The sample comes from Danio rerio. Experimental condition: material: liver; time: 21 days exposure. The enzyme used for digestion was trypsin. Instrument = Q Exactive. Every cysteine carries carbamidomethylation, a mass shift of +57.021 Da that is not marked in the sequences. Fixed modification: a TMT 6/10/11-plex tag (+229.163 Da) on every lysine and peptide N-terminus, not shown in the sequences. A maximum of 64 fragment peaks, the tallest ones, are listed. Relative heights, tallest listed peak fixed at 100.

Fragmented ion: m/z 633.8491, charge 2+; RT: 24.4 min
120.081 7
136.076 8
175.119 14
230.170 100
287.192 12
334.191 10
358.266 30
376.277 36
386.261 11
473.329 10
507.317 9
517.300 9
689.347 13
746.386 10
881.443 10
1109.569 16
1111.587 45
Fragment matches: 230.170 [intact tag], 287.192 [b1], 358.266 [a2], 376.277 [y1], 386.261 [b2], 507.317 [y2], 517.300 [b3], 689.347 [b5], 881.443 [y6]
Candidate: GVMDGAMK
Chance of being right: 99%
Modified residues: only the fixed ones
Chemical formula: C48[13C]8H97N11[15N]2O15S2
Theoretical neutral mass: 1265.6878 Da
Precursor mass error: -3.2 ppm
Share of listed intensity explained: 66%
Bonds covered: 6 of 7
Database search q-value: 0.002
Protein: Complement C3a, tandem duplicate 3 (c3a.3, F1QX13)
Residues: 279-286
Taxon: Danio rerio
Observed mass: 1265.684 Da
Order not fixed by the main ion series: D4-G5